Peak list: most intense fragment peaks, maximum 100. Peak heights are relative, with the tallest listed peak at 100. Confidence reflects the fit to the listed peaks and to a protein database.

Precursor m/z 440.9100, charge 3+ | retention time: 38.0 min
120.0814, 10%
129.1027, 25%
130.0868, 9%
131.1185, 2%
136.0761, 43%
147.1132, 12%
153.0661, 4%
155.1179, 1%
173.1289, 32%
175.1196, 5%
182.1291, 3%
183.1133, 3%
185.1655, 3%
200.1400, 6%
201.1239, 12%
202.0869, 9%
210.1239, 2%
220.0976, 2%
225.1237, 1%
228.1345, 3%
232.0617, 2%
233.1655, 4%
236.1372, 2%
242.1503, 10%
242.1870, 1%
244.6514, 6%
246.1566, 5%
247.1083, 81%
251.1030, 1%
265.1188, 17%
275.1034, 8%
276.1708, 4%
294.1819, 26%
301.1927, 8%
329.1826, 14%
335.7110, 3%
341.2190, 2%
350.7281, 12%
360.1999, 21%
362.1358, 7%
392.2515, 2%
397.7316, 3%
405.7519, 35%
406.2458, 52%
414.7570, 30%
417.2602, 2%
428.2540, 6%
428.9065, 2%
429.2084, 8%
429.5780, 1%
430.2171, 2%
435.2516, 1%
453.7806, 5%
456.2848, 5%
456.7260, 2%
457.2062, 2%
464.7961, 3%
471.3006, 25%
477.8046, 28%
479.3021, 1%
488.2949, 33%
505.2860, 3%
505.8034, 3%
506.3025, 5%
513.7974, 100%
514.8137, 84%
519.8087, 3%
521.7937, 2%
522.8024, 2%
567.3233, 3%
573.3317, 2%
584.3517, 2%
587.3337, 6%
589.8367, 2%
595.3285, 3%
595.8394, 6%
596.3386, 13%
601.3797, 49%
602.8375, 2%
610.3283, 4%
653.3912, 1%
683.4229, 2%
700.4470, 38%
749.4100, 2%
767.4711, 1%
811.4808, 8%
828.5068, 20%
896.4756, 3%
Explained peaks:
* 136.0761 = Y immonium
* 173.1289 = internal SL-CO
* 175.1196 = y1+
* 183.1133 = internal SL-H2O
* 200.1400 = internal QV-CO
* 201.1239 = internal SL
* 228.1345 = internal QV
* 236.1372 = y4-NH3++
* 242.1503 = internal LQ
* 242.1870 = internal LK
* 244.6514 = y4++
* 246.1566 = y2+
* 251.1030 = internal YS
* 265.1188 = a2+
* 275.1034 = b2-H2O+
* 301.1927 = y5++
* 329.1826 = internal SLQ
* 341.2190 = internal LQV
* 350.7281 = y6++
* 360.1999 = y3+
* 362.1358 = b3-H2O+
* 406.2458 = y7-NH3++
* 414.7570 = y7++
* 428.2540 = internal SLQV
* 471.3006 = y8++
* 488.2949 = y4+
* 506.3025 = y9-NH3++
* 514.8137 = y9++
* 584.3517 = y5-NH3+
* 601.3797 = y5+
* 683.4229 = y6-NH3+
* 700.4470 = y6+
* 811.4808 = y7-NH3+
* 828.5068 = y7+
Leading candidate: EYSLQVLKNAR [90%]
PTMs: none
Chemical formula: C58H97N17O18
Calculated monoisotopic mass: 1319.7197 Da
Mass error: -8.8 ppm
Bond coverage: 9 of 10
Species: Homo sapiens

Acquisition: Species sampled: Homo sapiens. Proteins were proteolysed with trypsin. The method of fragmentation was HCD.